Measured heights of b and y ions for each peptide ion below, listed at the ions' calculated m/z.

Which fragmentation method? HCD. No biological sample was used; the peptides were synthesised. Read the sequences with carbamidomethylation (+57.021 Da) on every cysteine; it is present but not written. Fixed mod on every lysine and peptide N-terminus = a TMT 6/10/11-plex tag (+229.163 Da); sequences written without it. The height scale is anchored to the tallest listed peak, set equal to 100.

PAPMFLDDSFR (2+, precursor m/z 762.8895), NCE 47
175.119 <90> y1
322.187 <15> y2
327.223 <9> b1
398.260 <67> b2
409.219 <100> y3
495.313 <5> b3
524.246 <41> y4
626.353 <29> b4
639.273 <4> y5
752.357 <1> y6
773.422 <13> b5
899.426 <2> y7
1001.533 <2> b7
1030.466 <1> y8
1127.519 <3> y9

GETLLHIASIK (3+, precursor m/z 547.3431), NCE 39
376.276 <34> y1
416.234 <4> b2
440.758 <44> b6^2
449.290 <4> y6^2
489.360 <12> y2
497.300 <5> b7^2
517.282 <19> b3
532.819 <3> b8^2
576.392 <31> y3
630.366 <57> b4
647.429 <80> y4
677.419 <3> y10^2
743.450 <100> b5
760.513 <27> y5
880.509 <5> b6
897.572 <3> y6

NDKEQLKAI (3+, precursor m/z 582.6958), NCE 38
344.213 <18> b1
408.753 <20> b3^2
459.240 <81> b2
473.274 <53> b4^2
537.303 <55> b5^2
560.397 <46> y3
593.845 <37> b6^2
644.424 <100> y7^2
673.481 <23> y4
701.937 <22> y8^2
772.474 <4> b7^2
801.540 <21> y5
930.582 <9> y6
945.541 <4> b4
1073.599 <6> b5
1186.683 <5> b6

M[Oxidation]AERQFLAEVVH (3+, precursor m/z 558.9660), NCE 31
156.077 <100> y1
255.145 <12> y2
354.214 <2> y3
367.197 <2> b4^2
504.760 <1> b6^2
554.293 <3> y5
561.302 <3> b7^2
596.821 <5> b8^2
661.342 <45> b9^2
667.377 <1> y6
710.876 <38> b10^2
760.411 <22> b11^2

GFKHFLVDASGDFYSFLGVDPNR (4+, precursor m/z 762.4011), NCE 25
385.711 <3> y7^2
386.215 <38> y3
501.242 <19> y4
578.319 <16> b12^3
600.310 <16> y5
627.342 <16> b13^3
644.403 <3> b7^2
657.331 <100> y6
681.696 <12> b14^3
701.916 <6> b8^2
710.707 <16> b15^3
737.435 <3> b9^2
759.730 <3> b16^3
770.416 <28> y7
816.432 <3> b18^3
866.975 <25> b12^2
917.484 <12> y8
940.509 <28> b13^2
1004.516 <16> y9
1022.041 <12> b14^2
1065.557 <12> b15^2
1139.091 <6> b16^2
1167.579 <3> y10

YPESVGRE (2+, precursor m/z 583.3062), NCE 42
148.060 <8> y1
304.162 <6> y2
361.183 <7> y3
393.234 <89> b1
460.251 <4> y4
490.286 <5> b2
509.780 <11> b7^2
547.283 <41> y5
619.329 <42> b3
676.326 <10> y6
706.361 <46> b4
773.379 <100> y7
805.429 <11> b5
862.451 <12> b6